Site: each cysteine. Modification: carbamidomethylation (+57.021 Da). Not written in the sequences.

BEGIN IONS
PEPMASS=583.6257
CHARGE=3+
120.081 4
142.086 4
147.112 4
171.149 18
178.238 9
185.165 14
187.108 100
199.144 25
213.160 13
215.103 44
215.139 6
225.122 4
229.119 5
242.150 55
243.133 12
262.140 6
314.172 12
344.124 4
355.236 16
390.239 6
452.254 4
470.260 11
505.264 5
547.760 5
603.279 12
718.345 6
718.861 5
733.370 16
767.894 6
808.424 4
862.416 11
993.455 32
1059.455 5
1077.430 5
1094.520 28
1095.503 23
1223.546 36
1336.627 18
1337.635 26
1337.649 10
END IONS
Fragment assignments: 147.112 [y1]; 262.140 [y2]; 390.239 [y3]; 505.264 [y4]; 733.370 [y6]; 862.416 [y7]; 993.455 [y8]; 1094.520 [y9]; 547.760 [y9^2]; 1223.546 [y10]; 1336.627 [y11]; 718.345 [y12^2]; 767.894 [y13^2]; 215.103 [b2]; 314.172 [b3]; 603.279 [y10-18^2]; 808.424 [y14-18^2]; 187.108 [a2]; 171.149 [internal VV-28]; 185.165 [internal VL-28]; 199.144 [internal VV]; 213.160 [internal VL]; 215.139 [internal LE-28]; 225.122 [internal LE-18]; 229.119 [internal DI]; 243.133 [internal LE]; 1337.635 [y11 13C]
Candidate: DVVVLETMEDIDKDK (0.99)
Mods: none | Precursor mass error: +0.2 ppm | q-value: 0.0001 | Protein match: Reticulocalbin-3 (LOC113508566, A0A7E5X2Q6) | Organism: Trichoplusia ni | Measured neutral mass: 1747.855 Da | Order not shown by the fragments: D1-V2, D10-I11

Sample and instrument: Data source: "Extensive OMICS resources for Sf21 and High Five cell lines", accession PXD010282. The study's record names Spodoptera frugiperda and Trichoplusia ni. Conditions of this sample: strain: High Five; material: cells; extract: tryptic peptides, high pH reversed-phase prefractionated; method: MaxQuant Andromeda peak list, HCD FTMS. Digestion of the proteins employed trypsin. Charge deconvolution was applied to those fragments whose charge was readable.